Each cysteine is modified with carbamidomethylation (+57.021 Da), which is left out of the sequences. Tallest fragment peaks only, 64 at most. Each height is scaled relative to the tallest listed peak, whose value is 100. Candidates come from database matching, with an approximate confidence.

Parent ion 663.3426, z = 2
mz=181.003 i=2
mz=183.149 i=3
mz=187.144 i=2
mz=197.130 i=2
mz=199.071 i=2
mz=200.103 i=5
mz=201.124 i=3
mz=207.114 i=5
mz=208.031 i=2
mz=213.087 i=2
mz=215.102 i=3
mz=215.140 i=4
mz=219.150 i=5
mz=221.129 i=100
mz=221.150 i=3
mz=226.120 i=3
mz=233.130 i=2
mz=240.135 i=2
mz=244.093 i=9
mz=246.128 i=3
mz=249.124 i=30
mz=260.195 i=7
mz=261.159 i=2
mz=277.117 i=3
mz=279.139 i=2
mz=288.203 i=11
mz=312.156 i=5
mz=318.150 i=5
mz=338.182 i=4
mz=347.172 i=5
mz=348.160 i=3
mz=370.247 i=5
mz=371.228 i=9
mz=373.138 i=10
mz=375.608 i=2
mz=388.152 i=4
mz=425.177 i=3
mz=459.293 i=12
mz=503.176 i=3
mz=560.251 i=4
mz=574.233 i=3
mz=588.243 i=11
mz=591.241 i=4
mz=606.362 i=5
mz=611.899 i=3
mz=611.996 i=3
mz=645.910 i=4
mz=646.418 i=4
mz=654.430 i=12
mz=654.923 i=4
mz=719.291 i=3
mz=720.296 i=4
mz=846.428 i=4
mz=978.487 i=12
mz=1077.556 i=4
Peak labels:
260.195: y2
459.293: y4
606.362: y5
978.487: y8
1077.556: y9
249.124: b2
370.247: y3-H2O
371.228: y3-NH3
846.428: y7-NH3
221.129: a2
200.103: int(AQ)
215.102: int(VD)
244.093: int(DQ)
277.117: int(EF)
347.172: int(FAQ)
373.138: int(DQE)
Top candidate: TFVDQEFAQIK (very strong)
Elemental formula: C61H92N14O19 | Precursor mass error: +3.3 ppm | Backbone bonds with an ion: 5 of 10 | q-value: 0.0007 | Residues whose order the peaks leave open: T1-F2, D4-E6, A8-Q9, I10-K11

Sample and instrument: Recorded for this sample: organism: Escherichia coli prey with Bdellovibrio bacteriovorus predator; strain: B. bacteriovorus HD100 Δbd0875 on E. coli S17-1; material: empty bdelloplasts enriched by Percoll gradient; genotype: predator deletion of bd0875 (MIDAS adhesin). Digestion of the proteins employed trypsin. Spectra were acquired by HCD fragmentation; the instrument was Q Exactive.